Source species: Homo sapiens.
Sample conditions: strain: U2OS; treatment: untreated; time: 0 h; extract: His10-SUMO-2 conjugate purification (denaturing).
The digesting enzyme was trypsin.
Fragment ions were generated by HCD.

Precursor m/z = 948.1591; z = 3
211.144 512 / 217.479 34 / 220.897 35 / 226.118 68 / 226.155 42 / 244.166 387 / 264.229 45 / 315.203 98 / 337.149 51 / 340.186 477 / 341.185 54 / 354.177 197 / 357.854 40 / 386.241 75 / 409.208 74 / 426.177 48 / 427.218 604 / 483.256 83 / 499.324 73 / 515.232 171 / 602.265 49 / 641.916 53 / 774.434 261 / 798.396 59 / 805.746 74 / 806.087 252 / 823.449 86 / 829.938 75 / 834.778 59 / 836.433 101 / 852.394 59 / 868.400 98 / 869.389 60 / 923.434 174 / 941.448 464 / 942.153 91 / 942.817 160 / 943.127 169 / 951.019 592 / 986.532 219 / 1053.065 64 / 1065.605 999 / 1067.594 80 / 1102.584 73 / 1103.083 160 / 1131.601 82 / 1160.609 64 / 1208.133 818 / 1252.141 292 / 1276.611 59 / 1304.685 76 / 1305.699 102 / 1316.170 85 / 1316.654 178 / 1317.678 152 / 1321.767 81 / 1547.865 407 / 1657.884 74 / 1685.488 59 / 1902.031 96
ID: PLESPGGTMAPQQPEGAKPQAQAALAAPK at M+1
Match confidence: very likely, 90%
Mods: none
Calculated monoisotopic mass: 2840.4491 Da
Explained intensity: 73%
Source protein: DNA-directed RNA polymerase I subunit RPA34 (POLR1G, O15446)
Species: Homo sapiens
Residues the ladder does not order: P1-L2, P5-G7, T8-M9, P11-Q13, P14-E15, G16-K18, P19-A24, P28-K29
Identified fragments:
mz,ion
211.144,b_2
226.118,PQ internal
226.155,y_2-H2O
244.166,y_2
315.203,y_3
340.186,b_3
354.177,PQQ internal
386.241,y_4
409.208,b_4-H2O
427.218,b_4
483.256,PEGAK internal
499.324,y_5
515.232,PGGTMA internal
774.434,y_16++
829.938,y_17-NH3++
852.394,b_9-H2O
923.434,b_10-H2O
941.448,b_10
942.153,precursor-NH3+++
951.019,y_19++
986.532,y_20++
1065.605,y_11
1102.584,y_22++
1103.083,y_22++ iso1
1208.133,y_25++
1276.611,b_13-H2O
1316.170,y_27++
1321.767,y_14
1547.865,y_16
1657.884,y_17-H2O